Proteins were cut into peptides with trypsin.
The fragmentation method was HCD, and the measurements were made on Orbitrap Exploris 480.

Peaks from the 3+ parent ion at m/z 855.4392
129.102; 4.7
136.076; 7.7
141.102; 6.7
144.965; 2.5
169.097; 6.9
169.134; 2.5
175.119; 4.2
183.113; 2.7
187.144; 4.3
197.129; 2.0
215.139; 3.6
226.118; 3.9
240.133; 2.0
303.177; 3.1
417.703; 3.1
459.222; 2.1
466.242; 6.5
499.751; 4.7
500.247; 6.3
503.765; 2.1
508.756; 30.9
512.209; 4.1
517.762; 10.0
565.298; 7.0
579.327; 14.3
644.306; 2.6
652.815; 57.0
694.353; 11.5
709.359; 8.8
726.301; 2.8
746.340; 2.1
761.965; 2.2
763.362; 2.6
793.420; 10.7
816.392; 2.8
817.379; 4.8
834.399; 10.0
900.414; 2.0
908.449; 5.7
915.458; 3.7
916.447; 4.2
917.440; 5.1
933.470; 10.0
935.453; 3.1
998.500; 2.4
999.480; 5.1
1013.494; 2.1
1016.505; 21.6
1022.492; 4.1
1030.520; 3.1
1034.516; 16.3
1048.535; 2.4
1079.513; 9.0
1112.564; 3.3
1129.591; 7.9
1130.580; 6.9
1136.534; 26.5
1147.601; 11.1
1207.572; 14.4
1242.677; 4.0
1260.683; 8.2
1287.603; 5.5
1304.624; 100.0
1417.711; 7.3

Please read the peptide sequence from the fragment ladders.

Neutral mass 2563.296 Da (precursor m/z 855.4392, 3+).

y-ion ladder, read starting at the C-terminus, from H2O plus a proton (19.018):
y1 175.119: +156.101 = R
y2 303.177: +128.058 = Q
y3 466.242: +163.065 = Y
y4 579.327: +113.085 = L/I
y5 694.353: +115.026 = D
y6 793.420: +99.067 = V
y7 908.449: +115.029 = D
y8 1022.492: +114.043 = N
y9 1079.513: +57.021 = G
y10 1136.534: +57.021 = G
y11 1207.572: +71.038 = A
y12 1304.624: +97.052 = P
y13 1417.711: +113.087 = L/I
Delta (MH+ - last y): 1146.59 = a stretch of undetermined residues

b ladder, starting at 1.007 for a proton, read from the N-terminus:
b(n) 763.362: +762.355 = a stretch of undetermined residues
b(n) 834.399: +71.037 = A
b(n) 933.470: +99.071 = V
b(n) 1034.516: +101.046 = T
b(n) 1147.601: +113.085 = L/I
b(n) 1260.683: +113.082 = L/I

Reading, N- to C-terminus: {762.355}AVTLLPAGGNDVDLYQR (unresolved stretches are given as masses). Mass does not tell L from I, so L stands for either.

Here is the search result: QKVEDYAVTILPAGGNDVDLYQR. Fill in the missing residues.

762.355: QKVEDY, 762.355 by calculation
Calculated mass 2563.292 Da; observed 2563.296 Da.

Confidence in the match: firm
Interpreted peaks:
| m/z | ion |
|---|---|
| 175.119 | y1+ |
| 303.177 | y2+ |
| 466.242 | y3+ |
| 579.327 | y4+ |
| 694.353 | y5+ |
| 793.420 | y6+ |
| 908.449 | y7+ |
| 1022.492 | y8+ |
| 1079.513 | y9+ |
| 1136.534 | y10+ |
| 1207.572 | y11+ |
| 1304.624 | y12+ |
| 652.815 | y12++ |
| 1417.711 | y13+ |
| 709.359 | y13++ |
| 763.362 | b6+ |
| 834.399 | b7+ |
| 417.703 | b7++ |
| 933.470 | b8+ |
| 1034.516 | b9+ |
| 517.762 | b9++ |
| 1147.601 | b10+ |
| 1260.683 | b11+ |
| 1287.603 | y12-NH3+ |
| 644.306 | y12-NH3++ |
| 240.133 | b2-NH3+ |
| 746.340 | b6-NH3+ |
| 816.392 | b7-H2O+ |
| 817.379 | b7-NH3+ |
| 915.458 | b8-H2O+ |
| 916.447 | b8-NH3+ |
| 1016.505 | b9-H2O+ |
| 508.756 | b9-H2O++ |
| 1129.591 | b10-H2O+ |
| 1130.580 | b10-NH3+ |
| 565.298 | b10-H2O++ |
| 1242.677 | b11-H2O+ |
| 141.102 | int PA-CO |
| 169.097 | int PA |
| 187.144 | int TI-CO |
| 197.129 | int TI-H2O |
| 215.139 | int TI |
| 226.118 | int PAG |
| 512.209 | int PAGGND |
| 136.076 | imm. Y |